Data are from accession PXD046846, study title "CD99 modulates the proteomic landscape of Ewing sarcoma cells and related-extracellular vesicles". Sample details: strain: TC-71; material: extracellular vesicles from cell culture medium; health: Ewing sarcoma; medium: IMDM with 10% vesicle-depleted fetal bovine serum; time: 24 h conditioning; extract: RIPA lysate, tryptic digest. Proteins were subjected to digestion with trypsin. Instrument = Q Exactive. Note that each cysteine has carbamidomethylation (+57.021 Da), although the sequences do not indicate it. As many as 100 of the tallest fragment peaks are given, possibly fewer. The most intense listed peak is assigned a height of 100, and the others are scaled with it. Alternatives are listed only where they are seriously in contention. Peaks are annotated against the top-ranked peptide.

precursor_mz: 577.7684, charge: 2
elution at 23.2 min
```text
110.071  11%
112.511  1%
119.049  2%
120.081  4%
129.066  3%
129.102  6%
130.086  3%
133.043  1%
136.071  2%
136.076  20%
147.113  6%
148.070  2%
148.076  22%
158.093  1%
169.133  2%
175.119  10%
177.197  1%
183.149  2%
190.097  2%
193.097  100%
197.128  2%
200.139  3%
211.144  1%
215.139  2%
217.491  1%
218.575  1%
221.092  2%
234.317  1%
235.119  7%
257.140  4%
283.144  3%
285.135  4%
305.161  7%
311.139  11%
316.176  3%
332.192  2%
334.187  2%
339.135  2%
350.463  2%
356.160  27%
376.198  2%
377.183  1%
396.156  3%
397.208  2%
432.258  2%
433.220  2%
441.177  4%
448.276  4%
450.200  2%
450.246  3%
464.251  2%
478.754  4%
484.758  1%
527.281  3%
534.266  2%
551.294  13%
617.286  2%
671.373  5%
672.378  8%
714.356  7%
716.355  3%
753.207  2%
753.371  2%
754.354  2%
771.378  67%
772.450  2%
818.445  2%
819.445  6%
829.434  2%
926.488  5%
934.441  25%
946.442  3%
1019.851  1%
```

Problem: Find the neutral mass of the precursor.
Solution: 1153.522 Da, i.e. (m/z − 1.00728) × 2.

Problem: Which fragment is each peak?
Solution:
193.097  a2
771.378  y7
356.160  a3
934.441  y8
136.076  imm Y
551.294  y5
175.119  y1
305.161  y2-NH3
714.356  y6
120.081  imm F
441.177  b4
450.246  y4
129.066  int(GA)
221.092  b2
534.266  y5-NH3
753.371  y7-H2O
433.220  y4-NH3
376.198  y3-NH3
754.354  y7-NH3
158.093  y1-NH3
377.183  y7-H2O^2

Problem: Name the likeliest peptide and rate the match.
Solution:
  GYYGYTGAFR: 99%

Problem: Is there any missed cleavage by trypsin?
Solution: No missed cleavages.